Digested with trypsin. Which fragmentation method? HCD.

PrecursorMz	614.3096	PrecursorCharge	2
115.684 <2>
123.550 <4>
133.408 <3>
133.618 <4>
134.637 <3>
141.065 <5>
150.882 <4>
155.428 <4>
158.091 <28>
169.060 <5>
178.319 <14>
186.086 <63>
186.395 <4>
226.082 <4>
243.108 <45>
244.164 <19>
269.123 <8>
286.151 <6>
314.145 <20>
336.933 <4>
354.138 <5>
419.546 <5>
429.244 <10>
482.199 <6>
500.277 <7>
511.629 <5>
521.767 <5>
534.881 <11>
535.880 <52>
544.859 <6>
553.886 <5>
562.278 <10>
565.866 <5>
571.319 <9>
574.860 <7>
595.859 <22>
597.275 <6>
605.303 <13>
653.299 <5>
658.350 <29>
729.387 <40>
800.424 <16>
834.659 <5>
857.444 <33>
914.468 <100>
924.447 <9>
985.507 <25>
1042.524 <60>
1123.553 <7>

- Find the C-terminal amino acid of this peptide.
  That is lysine (K).

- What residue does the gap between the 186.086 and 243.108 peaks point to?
  Between the peaks lies a gap of 57.022, matching glycine (G), for which the residue mass is 57.021.

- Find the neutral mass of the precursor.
  It comes to 1226.605 Da, via (m/z − 1.00728) × 2.

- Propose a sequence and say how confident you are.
  1. NAGAGGAASAAGGAPK (99%)

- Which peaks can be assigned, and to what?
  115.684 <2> [unassigned]
123.550 <4> [unassigned]
133.408 <3> [unassigned]
133.618 <4> [unassigned]
134.637 <3> [unassigned]
141.065 <5> [unassigned]
150.882 <4> [unassigned]
155.428 <4> [unassigned]
158.091 <28> [a2]
169.060 <5> [b2-NH3]
178.319 <14> [unassigned]
186.086 <63> [b2]
186.395 <4> [unassigned]
226.082 <4> [b3-NH3]
243.108 <45> [b3]
244.164 <19> [y2]
269.123 <8> [unassigned]
286.151 <6> [a4]
314.145 <20> [b4]
336.933 <4> [unassigned]
354.138 <5> [b5-NH3]
419.546 <5> [unassigned]
429.244 <10> [y5]
482.199 <6> [b7-NH3]
500.277 <7> [y6]
511.629 <5> [unassigned]
521.767 <5> [y14²⁺]
534.881 <11> [unassigned]
535.880 <52> [unassigned]
544.859 <6> [unassigned]
553.886 <5> [unassigned]
562.278 <10> [unassigned]
565.866 <5> [unassigned]
571.319 <9> [y7]
574.860 <7> [unassigned]
595.859 <22> [unassigned]
597.275 <6> [unassigned]
605.303 <13> [p-H2O²⁺]
653.299 <5> [unassigned]
658.350 <29> [y8]
729.387 <40> [y9]
800.424 <16> [y10]
834.659 <5> [unassigned]
857.444 <33> [y11]
914.468 <100> [y12]
924.447 <9> [unassigned]
985.507 <25> [y13]
1042.524 <60> [y14]
1123.553 <7> [unassigned]

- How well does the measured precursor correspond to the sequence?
  Referenced to the computed m/z of 614.3075, the error is +3.5 ppm.

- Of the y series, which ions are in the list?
  y2, y5, y6, y7, y8, y9, y10, y11, y12, y13 and y14.

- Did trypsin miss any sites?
  None were missed.

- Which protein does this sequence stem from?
  BY PROTMAP: gi|647396479|emb|CDR38723.1| RHTO0S03e12574g1_1 [Rhodosporidium toruloides] (FGENESH: predicted gene_17.26, A0A0K3CRI7, Rhodotorula toruloides), residues 30 to 45.